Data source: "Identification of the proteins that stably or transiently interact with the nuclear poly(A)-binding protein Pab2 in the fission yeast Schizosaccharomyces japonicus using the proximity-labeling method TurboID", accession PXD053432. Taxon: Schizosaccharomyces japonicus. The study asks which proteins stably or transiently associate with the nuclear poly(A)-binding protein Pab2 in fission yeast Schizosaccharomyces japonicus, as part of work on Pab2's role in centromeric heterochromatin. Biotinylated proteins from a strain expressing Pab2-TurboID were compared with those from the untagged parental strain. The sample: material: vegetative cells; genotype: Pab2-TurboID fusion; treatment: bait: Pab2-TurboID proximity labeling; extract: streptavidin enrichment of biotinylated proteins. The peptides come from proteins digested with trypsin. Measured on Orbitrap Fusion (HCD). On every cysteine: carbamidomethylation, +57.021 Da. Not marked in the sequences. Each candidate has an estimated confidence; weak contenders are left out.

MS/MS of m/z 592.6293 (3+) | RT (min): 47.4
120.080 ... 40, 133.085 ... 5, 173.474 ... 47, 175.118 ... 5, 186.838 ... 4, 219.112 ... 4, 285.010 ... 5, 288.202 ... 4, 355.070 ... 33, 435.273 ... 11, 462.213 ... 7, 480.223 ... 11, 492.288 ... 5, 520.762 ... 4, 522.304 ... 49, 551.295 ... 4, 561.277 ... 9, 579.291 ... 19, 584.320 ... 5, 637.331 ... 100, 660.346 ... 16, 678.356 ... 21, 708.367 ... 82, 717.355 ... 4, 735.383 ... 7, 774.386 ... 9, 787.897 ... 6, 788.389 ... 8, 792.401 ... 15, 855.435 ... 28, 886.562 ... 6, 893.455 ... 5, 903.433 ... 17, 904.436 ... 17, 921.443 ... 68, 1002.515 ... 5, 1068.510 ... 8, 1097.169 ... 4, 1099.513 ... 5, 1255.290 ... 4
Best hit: ENVHVVGGEFADSFLR, probability 99%
Molecular formula: C79H118N22O25
Calculated monoisotopic mass: 1774.8638 Da
Error: +1.3 ppm
Intensity explained: 79%
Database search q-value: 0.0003
Protein: ATP-dependent RNA helicase Prp22 (prp22, B6K8E7)
Residues: 50-65
Residues the ladder does not order: E1-V3
Marked peaks: 120.080: F immonium, 175.118: y1, 219.112: internal-FA, 288.202: y2, 435.273: y3, 462.213: b4-H2O, 480.223: b4, 522.304: y4, 551.295: a5, 561.277: b5-H2O, 579.291: b5, 637.331: y5, 660.346: b6-H2O, 678.356: b6, 708.367: y6, 717.355: y13++, 735.383: b7, 774.386: b8-H2O, 792.401: b8, 855.435: y7, 903.433: b9-H2O, 904.436: b9-H2O isotope, 921.443: b9, 1068.510: b10